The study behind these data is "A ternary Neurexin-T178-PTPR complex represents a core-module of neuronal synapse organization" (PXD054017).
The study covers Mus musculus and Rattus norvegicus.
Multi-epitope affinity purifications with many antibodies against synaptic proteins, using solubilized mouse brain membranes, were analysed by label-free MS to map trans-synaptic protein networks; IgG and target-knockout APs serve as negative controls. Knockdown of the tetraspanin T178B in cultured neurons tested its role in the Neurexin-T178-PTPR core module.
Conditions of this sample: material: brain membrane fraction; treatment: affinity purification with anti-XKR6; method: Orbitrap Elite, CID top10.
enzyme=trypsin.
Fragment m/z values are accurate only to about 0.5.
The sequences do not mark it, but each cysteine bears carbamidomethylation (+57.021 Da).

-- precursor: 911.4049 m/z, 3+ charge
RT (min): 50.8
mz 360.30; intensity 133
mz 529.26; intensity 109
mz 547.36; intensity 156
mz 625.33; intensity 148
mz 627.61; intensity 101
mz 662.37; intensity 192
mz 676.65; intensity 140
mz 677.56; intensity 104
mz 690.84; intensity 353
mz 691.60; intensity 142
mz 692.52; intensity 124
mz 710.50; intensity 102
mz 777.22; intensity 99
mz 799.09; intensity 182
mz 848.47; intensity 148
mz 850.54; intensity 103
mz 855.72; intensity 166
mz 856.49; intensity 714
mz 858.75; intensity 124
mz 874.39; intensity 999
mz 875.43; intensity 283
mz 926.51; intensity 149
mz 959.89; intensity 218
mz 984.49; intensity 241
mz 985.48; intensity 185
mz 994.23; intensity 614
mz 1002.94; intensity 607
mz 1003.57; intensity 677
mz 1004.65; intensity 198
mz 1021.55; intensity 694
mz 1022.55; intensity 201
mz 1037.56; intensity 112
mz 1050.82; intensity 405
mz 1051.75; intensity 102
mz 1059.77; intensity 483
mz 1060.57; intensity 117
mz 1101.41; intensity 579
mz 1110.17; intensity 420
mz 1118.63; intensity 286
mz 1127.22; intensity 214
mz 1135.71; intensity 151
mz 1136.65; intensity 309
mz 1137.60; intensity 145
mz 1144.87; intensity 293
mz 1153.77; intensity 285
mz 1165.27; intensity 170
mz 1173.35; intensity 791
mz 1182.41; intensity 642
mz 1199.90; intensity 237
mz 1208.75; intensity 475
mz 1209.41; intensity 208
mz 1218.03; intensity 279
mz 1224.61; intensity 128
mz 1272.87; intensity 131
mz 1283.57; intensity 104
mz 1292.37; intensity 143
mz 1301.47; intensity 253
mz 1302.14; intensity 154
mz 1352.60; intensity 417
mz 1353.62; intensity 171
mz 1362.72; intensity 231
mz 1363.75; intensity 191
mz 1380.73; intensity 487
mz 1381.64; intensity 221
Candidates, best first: none found
Measured neutral mass: 2731.193 Da